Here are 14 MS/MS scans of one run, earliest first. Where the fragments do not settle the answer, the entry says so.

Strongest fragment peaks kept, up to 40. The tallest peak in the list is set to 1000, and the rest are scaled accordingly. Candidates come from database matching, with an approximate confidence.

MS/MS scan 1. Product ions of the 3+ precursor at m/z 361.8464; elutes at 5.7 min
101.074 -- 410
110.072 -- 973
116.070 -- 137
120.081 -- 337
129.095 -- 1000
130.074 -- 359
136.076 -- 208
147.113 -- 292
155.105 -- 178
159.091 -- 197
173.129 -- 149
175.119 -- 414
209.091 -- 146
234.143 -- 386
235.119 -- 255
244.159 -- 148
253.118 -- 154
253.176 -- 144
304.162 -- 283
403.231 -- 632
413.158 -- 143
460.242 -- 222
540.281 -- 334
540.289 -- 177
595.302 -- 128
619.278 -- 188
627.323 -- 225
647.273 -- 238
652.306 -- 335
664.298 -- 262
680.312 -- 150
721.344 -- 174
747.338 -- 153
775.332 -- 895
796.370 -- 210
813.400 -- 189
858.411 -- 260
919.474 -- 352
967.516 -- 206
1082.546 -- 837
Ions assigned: y1 = 147.113, y2 = 234.143, y4 = 460.242, y7 = 858.411, b7 = 721.344, immonium H = 110.072, immonium F = 120.081
Call: AGPHFNPESK, 75% or something else, 25%
Observed mass: 1082.517 Da

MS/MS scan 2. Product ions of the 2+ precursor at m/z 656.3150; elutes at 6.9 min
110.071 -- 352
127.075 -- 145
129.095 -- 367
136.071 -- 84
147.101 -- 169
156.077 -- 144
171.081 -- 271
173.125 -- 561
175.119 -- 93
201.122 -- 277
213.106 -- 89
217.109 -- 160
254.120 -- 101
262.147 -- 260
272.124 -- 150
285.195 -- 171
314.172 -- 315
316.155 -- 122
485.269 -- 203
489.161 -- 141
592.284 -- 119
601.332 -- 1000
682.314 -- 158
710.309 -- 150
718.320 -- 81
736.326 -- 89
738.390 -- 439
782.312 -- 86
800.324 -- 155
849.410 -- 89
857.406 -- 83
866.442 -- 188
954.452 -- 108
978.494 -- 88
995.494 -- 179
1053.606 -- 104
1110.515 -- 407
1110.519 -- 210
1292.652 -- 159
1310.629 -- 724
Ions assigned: y1 = 175.119, y2 = 262.147, y5 = 601.332, y6 = 738.390, y7 = 866.442, y8 = 995.494, y9 = 1110.519, b2 = 201.122, b3 = 316.155, b6 = 710.309, y7-NH3 = 849.410, a2 = 173.125, a6 = 682.314, parent = 1310.629, immonium H = 110.071
Call: SIDEQHPLESR isolated at M+1, 90%
PTMs: none
Calculated monoisotopic mass: 1309.6262 Da
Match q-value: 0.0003
Observed mass: 1310.615 Da (M+1 peak)

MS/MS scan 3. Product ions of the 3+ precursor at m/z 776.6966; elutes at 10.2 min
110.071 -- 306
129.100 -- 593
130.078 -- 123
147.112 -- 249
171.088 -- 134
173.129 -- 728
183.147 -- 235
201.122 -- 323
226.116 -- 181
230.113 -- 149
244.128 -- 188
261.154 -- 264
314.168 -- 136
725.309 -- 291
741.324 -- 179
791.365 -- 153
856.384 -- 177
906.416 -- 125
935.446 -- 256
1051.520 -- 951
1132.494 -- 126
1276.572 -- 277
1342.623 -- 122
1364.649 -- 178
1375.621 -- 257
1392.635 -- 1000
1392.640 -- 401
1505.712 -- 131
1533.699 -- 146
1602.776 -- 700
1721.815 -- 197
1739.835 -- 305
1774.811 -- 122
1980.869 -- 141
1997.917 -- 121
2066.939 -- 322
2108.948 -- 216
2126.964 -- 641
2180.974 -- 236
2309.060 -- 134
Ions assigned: y1 = 147.112, y2 = 261.154, y8 = 1051.520, y11 = 1392.640, y12 = 1505.712, y13 = 1602.776, y14 = 1739.835, y16 = 1997.917, y17 = 2126.964, b2 = 201.122, b6 = 725.309, b8 = 935.446, b11 = 1276.572, b12 = 1375.621, b15 = 1774.811, b17 = 2066.939, b18 = 2180.974, y2-NH3 = 244.128, y14-H2O = 1721.815, y16-NH3 = 1980.869, y17-H2O = 2108.948, a2 = 173.129, immonium H = 110.071
Call: TVEEEHPIPEDVRENYENK isolated at M+1, 99%
PTMs: none
Calculated monoisotopic mass: 2326.0713 Da
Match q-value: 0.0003
Observed mass: 2327.068 Da (M+1 peak)

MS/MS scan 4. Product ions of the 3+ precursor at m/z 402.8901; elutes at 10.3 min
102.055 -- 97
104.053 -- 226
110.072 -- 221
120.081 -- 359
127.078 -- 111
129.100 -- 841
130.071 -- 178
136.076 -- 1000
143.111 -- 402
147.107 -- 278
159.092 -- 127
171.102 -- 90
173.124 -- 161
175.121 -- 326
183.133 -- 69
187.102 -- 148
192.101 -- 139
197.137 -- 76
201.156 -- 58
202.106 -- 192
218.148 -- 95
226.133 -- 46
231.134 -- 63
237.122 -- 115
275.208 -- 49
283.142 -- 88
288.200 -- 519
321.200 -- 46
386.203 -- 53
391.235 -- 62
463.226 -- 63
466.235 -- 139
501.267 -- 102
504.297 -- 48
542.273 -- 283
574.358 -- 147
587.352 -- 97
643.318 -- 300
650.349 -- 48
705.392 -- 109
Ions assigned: y2 = 275.208, y5 = 574.358, y6 = 705.392, b5 = 501.267, b9²⁺ = 466.235, immonium M = 104.053
Call: SKGDIMDALKK isolated at M+1, 35% or something else, 65%
Observed mass: 1205.648 Da (M+1 peak)

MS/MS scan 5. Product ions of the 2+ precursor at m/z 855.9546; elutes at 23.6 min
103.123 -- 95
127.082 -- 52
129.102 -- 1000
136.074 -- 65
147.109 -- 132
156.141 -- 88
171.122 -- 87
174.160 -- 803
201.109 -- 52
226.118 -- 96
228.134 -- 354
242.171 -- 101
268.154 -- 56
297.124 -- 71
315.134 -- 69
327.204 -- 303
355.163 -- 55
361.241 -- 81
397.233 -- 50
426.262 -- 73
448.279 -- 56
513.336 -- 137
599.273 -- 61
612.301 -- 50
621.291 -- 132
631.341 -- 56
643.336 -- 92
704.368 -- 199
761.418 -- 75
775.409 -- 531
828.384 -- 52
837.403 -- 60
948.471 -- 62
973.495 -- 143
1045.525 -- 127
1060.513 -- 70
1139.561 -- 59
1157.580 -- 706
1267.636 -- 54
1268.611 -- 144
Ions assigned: y9 = 761.418, y11 = 973.495, y13 = 1157.580, b2 = 228.134, b3 = 327.204, y1-H2O = 129.102, y13-H2O = 1139.561, y14-H2O = 1267.636, y14-NH3 = 1268.611
Call: INVVQPSPDGSLAASAGK, 90%
PTMs: none
Calculated monoisotopic mass: 1709.8948 Da
Mass error: -0.1 ppm
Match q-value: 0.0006
Observed mass: 1709.895 Da
Specificity: one end was not made by the enzyme

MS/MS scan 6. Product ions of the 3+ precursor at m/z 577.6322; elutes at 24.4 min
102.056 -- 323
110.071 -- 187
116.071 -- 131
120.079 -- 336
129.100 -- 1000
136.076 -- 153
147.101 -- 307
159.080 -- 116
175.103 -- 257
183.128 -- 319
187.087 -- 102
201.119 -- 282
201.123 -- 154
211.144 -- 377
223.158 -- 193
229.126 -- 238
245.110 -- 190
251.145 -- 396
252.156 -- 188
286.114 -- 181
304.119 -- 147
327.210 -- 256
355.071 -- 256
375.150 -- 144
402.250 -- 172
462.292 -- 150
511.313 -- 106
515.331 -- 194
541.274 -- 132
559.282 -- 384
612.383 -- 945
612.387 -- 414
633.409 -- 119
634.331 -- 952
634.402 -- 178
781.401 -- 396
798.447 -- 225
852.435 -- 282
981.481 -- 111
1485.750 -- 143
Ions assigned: y3 = 402.250, y4 = 515.331, y5 = 612.383, y7 = 798.447, a2 = 201.123, immonium E = 102.056
Call: VEMKDDLTGEPLVQR isolated at M+1, 85% or something else, 15%
PTMs: none
Calculated monoisotopic mass: 1728.8716 Da
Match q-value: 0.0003
Observed mass: 1729.875 Da (M+1 peak)

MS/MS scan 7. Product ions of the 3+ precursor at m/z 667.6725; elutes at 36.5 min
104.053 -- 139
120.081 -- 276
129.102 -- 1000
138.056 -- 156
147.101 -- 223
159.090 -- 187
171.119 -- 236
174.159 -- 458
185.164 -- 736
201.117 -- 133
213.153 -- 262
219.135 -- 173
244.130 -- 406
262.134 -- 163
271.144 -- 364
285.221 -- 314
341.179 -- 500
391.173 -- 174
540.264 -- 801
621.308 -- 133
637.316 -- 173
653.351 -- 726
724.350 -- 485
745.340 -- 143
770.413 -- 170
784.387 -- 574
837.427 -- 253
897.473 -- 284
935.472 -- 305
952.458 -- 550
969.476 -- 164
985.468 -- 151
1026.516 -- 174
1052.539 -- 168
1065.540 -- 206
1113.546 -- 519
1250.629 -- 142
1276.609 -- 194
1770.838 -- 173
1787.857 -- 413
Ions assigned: y5 = 637.316, y6 = 724.350, y7 = 837.427, y8 = 952.458, y9 = 1065.540, y11 = 1250.629, y16 = 1787.857, b9 = 935.472, y1-H2O = 129.102, y2-H2O = 244.130, y16-NH3 = 1770.838, a2 = 185.164, immonium F = 120.081
Call: LVNASHQNAIDISFVEDK isolated at M+1, 90%
PTMs: none
Calculated monoisotopic mass: 1999.0011 Da
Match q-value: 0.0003
Observed mass: 1999.996 Da (M+1 peak)

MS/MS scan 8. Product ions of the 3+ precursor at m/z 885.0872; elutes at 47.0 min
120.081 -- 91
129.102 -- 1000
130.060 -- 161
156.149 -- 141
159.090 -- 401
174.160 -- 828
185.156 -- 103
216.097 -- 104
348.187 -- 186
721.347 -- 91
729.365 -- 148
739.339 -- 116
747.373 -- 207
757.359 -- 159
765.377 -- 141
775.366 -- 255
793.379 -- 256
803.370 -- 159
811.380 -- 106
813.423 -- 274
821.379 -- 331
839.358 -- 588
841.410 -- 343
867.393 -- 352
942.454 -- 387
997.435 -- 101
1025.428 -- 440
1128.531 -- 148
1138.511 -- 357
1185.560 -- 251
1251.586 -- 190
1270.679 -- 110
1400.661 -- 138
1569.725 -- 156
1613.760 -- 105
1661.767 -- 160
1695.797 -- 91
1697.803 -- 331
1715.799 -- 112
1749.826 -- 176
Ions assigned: y4 = 348.187, y9 = 841.410, y10 = 942.454, y11 = 1128.531, y12 = 1185.560, y14 = 1400.661, y15²⁺ = 757.359, b8 = 839.358, b9 = 1025.428, b10 = 1138.511, b11 = 1251.586, y1-H2O = 129.102, a9 = 997.435, immonium W = 159.090
Call: MAEHNANAWLINTGWTGSSYVSGGK isolated at M+2, 90%
PTMs: none
Calculated monoisotopic mass: 2650.2234 Da
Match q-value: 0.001
Observed mass: 2652.240 Da (M+2 peak)

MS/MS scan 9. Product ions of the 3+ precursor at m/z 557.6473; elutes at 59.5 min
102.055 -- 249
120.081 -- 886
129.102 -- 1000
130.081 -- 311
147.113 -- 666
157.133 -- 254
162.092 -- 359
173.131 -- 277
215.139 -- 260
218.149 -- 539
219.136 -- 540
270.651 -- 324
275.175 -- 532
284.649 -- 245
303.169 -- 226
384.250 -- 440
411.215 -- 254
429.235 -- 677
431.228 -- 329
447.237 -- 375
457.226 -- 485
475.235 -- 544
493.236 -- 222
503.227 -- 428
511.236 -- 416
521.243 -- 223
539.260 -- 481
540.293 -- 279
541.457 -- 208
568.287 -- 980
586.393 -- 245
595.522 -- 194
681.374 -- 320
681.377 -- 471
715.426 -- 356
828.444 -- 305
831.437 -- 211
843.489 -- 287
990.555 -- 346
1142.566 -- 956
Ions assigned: y1 = 147.113, y2 = 218.149, y6 = 586.393, y7 = 715.426, y8 = 843.489, y9 = 990.555, b2 = 303.169, b3 = 431.228, b4 = 568.287, b4²⁺ = 284.649, b5 = 681.374, b6 = 828.444, b9 = 1142.566, y1-H2O = 129.102, a2 = 275.175, a4 = 540.293, immonium E = 102.055, immonium F = 120.081
Call: [Delta:H(2)C(2)]-IYQHLFQEGVLVAK, 90%
PTMs: an acetaldehyde adduct on the N-terminus
Calculated monoisotopic mass: 1669.9192 Da
Mass error: +0.5 ppm
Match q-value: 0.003
Observed mass: 1669.920 Da

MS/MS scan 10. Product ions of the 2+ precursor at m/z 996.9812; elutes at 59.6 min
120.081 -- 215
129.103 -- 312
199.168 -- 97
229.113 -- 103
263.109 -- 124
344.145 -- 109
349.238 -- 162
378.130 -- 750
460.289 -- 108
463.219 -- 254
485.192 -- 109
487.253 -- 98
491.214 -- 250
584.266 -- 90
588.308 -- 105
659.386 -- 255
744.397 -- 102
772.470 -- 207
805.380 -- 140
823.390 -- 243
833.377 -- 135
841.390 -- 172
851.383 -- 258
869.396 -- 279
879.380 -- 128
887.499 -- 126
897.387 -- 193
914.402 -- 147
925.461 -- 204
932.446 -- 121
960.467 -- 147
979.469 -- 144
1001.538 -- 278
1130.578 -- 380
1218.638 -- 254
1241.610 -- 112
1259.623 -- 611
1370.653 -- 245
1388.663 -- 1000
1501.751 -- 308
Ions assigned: y4 = 460.289, y6 = 659.386, y7 = 772.470, y8 = 887.499, y9 = 1001.538, y10 = 1130.578, y11 = 1259.623, y12 = 1388.663, y13 = 1501.751, b3 = 378.130, b4 = 491.214, y11-H2O = 1241.610, y12-H2O = 1370.653, a4 = 463.219, DDL internal = 344.145, immonium F = 120.081
Call: FDDLIEEENDIAQTALR isolated at M+1, 99%
PTMs: none
Calculated monoisotopic mass: 1990.9484 Da
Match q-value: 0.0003
Observed mass: 1991.948 Da (M+1 peak)

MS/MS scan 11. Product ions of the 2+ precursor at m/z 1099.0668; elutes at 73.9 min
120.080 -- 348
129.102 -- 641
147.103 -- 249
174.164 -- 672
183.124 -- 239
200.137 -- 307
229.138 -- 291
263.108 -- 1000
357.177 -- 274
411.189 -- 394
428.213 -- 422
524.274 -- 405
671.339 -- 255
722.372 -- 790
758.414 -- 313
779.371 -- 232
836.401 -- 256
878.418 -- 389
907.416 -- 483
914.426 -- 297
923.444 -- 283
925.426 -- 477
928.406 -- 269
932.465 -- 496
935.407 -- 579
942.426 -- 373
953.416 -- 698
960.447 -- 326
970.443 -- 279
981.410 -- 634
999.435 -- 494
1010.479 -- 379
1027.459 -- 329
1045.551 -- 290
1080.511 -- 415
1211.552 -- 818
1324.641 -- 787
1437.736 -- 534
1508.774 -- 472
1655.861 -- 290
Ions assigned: y4 = 524.274, y6 = 722.372, y7 = 836.401, y8 = 923.444, y9 = 1010.479, y11 = 1211.552, y12 = 1324.641, y13 = 1437.736, y14 = 1508.774, b3 = 357.177, b4 = 428.213, y1-H2O = 129.102, b4-NH3 = 411.189, b6-NH3 = 671.339, a2 = 200.137, immonium F = 120.080
Call: QVEALFALLNSSSNPTETFK isolated at M+1, 99%
PTMs: none
Calculated monoisotopic mass: 2195.1110 Da
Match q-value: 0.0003
Observed mass: 2196.119 Da (M+1 peak)

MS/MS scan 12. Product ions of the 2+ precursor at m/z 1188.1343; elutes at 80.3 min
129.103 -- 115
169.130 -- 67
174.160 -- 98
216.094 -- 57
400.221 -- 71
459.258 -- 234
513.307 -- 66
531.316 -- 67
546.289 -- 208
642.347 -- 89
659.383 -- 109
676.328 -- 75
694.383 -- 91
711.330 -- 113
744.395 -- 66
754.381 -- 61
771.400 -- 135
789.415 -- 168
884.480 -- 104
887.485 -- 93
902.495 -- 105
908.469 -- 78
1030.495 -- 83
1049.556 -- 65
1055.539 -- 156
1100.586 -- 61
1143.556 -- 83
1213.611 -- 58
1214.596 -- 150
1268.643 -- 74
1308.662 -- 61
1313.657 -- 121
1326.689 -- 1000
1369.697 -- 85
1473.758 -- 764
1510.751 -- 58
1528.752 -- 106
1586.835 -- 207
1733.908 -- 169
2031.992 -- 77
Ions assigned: no assignments
Call: none found
Observed mass: 2374.254 Da

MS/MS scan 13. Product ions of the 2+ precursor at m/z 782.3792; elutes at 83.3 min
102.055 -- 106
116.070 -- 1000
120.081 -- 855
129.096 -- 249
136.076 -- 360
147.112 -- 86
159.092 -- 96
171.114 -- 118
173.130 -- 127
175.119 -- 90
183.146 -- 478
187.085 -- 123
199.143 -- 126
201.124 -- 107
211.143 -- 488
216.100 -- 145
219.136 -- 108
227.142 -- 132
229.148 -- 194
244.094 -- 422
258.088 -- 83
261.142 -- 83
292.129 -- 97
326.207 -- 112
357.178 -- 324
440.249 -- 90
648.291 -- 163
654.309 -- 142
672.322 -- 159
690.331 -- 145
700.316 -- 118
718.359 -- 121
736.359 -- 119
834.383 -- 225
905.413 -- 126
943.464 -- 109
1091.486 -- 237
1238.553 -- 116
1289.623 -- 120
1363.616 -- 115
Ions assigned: y1 = 116.070, y3 = 326.207, b2 = 244.094, b3 = 357.178, b5 = 648.291, b6 = 834.383, b7 = 905.413, b9 = 1091.486, b10 = 1238.553, y2-H2O = 211.143, a2 = 216.100, YQ internal = 292.129, immonium E = 102.055, immonium F = 120.081, immonium Y = 136.076, immonium W = 159.092
Call: NEIYQWAGEFPLP, 99%
PTMs: none
Calculated monoisotopic mass: 1562.7405 Da
Mass error: +2.1 ppm
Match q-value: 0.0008
Observed mass: 1562.744 Da
Specificity: one end was not made by the enzyme

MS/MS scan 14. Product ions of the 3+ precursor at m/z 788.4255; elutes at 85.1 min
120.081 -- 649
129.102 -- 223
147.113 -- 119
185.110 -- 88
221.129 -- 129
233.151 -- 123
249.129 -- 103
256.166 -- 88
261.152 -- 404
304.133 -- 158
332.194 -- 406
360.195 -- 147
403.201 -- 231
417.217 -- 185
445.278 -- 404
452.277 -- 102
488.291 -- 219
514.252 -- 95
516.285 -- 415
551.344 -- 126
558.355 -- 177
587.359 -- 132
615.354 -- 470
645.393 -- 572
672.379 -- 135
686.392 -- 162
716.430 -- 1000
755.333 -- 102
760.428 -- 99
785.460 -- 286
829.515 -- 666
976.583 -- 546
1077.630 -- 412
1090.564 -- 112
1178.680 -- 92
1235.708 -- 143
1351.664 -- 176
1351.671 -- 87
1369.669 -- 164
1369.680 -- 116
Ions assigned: y1 = 147.113, y3 = 332.194, y4 = 445.278, y6 = 645.393, y7 = 716.430, y8 = 829.515, y9 = 976.583, y10 = 1077.630, y11 = 1178.680, y12 = 1235.708, b3 = 256.166, b4 = 403.201, b5 = 516.285, b6 = 615.354, b7 = 672.379, b8 = 785.460, b15-H2O = 1369.680, a2 = 129.102, a5 = 488.291, a6 = 587.359, GVM[Oxidation] internal = 304.133, VM[Oxidation]L internal = 360.195, GVM[Oxidation]L internal = 417.217, immonium F = 120.081
Call: VGVM[Oxidation]LVGLGGNN[Deamidated]GTTFLASILANK, 80% or VGVM[Oxidation]LVGLGGN[Deamidated]NGTTFLASILANK, 15%
The site of the modification is ambiguous.
Observed mass: 2362.255 Da

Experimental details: Protease: trypsin.